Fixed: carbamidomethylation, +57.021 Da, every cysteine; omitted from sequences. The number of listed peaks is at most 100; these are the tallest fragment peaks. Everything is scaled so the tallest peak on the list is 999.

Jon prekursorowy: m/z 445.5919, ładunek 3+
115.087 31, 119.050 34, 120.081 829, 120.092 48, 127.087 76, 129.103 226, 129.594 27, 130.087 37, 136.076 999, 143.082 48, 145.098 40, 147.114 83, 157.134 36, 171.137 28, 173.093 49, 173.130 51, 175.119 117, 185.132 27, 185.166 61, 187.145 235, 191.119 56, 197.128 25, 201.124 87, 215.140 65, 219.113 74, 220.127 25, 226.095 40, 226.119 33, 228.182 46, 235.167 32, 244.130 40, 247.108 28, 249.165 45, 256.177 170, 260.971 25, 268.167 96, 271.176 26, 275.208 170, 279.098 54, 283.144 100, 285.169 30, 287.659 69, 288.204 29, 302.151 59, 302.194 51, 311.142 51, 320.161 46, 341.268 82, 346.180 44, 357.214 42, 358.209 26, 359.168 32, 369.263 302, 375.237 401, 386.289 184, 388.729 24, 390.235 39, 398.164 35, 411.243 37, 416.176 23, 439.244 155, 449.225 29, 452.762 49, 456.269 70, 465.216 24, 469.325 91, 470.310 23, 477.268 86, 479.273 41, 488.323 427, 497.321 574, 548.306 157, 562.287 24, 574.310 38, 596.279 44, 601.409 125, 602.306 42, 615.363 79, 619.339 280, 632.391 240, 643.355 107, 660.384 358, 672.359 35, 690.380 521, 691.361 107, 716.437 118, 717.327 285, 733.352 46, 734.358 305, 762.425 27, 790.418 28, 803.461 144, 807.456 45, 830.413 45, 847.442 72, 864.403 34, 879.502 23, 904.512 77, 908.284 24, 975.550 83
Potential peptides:
  RQK(carb)YDILSLR - probable, 90%
Formula: C58H99N19O17
Monoisotopic mass: 1333.7466 Da
Mass error: +5.4 ppm
Explained intensity: 33%
Cleavages seen: 8 of 9
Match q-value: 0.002
Source protein: Troponin T3, fast skeletal type (TNNT3, G1KJ68)
Species: Anolis carolinensis
Residues the ladder does not order: R1-Q2
Peak identities: 136.08: Y immonium, 175.12: y1, 220.13: b3-NH3 2+, 271.18: y2-NH3, 285.17: b2, 288.20: y2, 358.21: y3-NH3, 359.17: b5-NH3 2+, 375.24: y3, 439.24: b3-NH3, 456.27: b3, 470.31: y4-H2O, 488.32: y4, 601.41: y5, 602.31: b4-NH3, 619.34: b4, 716.44: y6, 717.33: b5-NH3, 734.36: b5, 830.41: b6-NH3, 847.44: b6, 879.50: y7

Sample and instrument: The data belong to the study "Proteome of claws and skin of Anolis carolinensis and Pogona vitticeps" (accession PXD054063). The study's record names Anolis carolinensis and Pogona vitticeps. Recorded for this sample: material: back skin. Proteins were cut into peptides with trypsin. Tandem mass spectra were obtained on Orbitrap Exploris 480 by means of HCD fragmentation.